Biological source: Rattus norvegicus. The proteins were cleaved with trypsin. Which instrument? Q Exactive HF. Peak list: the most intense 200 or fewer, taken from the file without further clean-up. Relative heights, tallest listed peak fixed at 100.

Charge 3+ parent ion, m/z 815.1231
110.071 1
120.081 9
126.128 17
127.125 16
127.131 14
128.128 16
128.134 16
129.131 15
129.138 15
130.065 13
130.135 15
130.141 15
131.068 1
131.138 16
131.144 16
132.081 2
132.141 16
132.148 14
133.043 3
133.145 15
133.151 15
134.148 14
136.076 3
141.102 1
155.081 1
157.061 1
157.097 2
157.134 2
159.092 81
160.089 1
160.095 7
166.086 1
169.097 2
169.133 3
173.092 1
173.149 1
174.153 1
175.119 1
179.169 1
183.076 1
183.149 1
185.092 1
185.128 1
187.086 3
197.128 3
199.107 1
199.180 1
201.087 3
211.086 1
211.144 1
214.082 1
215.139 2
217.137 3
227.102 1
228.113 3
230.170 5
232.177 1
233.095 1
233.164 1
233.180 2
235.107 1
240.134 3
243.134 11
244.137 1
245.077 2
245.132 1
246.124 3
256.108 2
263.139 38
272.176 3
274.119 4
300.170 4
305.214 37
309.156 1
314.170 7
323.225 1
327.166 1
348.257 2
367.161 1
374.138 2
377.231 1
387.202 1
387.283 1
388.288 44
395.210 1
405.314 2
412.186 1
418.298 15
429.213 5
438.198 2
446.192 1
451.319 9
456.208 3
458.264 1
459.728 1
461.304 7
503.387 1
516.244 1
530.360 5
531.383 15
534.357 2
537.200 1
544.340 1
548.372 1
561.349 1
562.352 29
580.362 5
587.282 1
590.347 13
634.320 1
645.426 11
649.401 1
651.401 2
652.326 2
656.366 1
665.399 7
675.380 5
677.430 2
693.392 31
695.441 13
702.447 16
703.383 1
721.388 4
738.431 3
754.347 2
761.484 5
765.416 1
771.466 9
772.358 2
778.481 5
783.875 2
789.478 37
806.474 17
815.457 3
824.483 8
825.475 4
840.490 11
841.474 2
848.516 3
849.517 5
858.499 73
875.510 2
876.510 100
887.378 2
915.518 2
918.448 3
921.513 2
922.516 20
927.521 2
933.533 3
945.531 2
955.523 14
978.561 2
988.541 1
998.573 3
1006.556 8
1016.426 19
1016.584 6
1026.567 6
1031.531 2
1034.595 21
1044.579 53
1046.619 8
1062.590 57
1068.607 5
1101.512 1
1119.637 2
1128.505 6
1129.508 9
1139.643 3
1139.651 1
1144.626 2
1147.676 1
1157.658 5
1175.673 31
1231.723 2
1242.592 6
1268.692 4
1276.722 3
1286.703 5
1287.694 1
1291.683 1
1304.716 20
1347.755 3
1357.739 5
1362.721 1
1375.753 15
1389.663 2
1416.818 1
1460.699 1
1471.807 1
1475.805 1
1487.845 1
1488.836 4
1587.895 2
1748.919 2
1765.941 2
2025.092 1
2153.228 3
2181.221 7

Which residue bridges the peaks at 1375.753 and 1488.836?
A gap of 113.083 fits leucine or isoleucine (L/I), residue mass 113.084.

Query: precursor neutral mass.
2442.347 Da, the result of (m/z minus 1.00728) times 3.

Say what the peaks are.
y1 +F 166.09, y2 +P 263.14, y3 +K(+304.21) 695.44, y4 +E 824.48, y5 +M 955.52, y6 +L 1068.61, y7 +A 1139.64, y8 +E 1268.69, b1 +(+304.21)-L 418.30, b2 +I 531.38, b3 +N 645.43, b4 +G 702.45, b5 +S 789.48, b6 +S 876.51, b7 +W 1062.59, b8 +L 1175.67, b9 +E 1304.72, b10 +A 1375.75, b11 +L 1488.84, b13 +ME 1748.92, b14 +K(+304.21) 2181.22, y3-18 677.43, y4-18 806.47, b5-18 771.47, b6-18 858.50, b7-18 1044.58, b8-18 1157.66, b9-18 1286.70, b10-18 1357.74, b11-17 1471.81, a2 503.39, a5 761.48, a6 848.52, a7 1034.60, a8 1147.68, a9 1276.72, a10 1347.76, a14 2153.23, AL-28 internal 157.13, EA-28 internal 173.09, EA-18 internal 183.08, AL internal 185.13, EA internal 201.09, LE-28 internal 215.14, LM-28 internal 217.14, LE internal 243.13, LM internal 245.13, SW-28 internal 246.12, SW-18 internal 256.11, WL-28 internal 272.18, SW internal 274.12, WL internal 300.17, LEA internal 314.17, SWL internal 387.20, WLE internal 429.21, SWLE internal 516.24, K(+304.21)P internal 530.36, EK(+304.21)-28 internal 534.36, EK(+304.21)-18 internal 544.34, EK(+304.21) internal 562.35, MEK(+304.21)-18 internal 675.38, MEK(+304.21) internal 693.39, imm. F 120.08, imm. W 159.09, cleaved tag 305.21, reporter ion 126.13, reporter ion 127.13, reporter ion 127.13, reporter ion 128.13, reporter ion 128.13, reporter ion 129.13, reporter ion 129.14, reporter ion 130.14, reporter ion 130.14, reporter ion 131.14, reporter ion 131.14, reporter ion 132.14, reporter ion 132.15, reporter ion 133.15, reporter ion 133.15, reporter ion 134.15, imm. W+i 160.10, LE internal+i 244.14

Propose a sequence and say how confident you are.
(+304.21)-LINGSSWLEALMEK(+304.21)PF (0.99)

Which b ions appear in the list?
b1, b2, b3, b4, b5, b6, b7, b8, b9, b10, b11, b13 and b14.

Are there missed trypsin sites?
Missed sites: 0.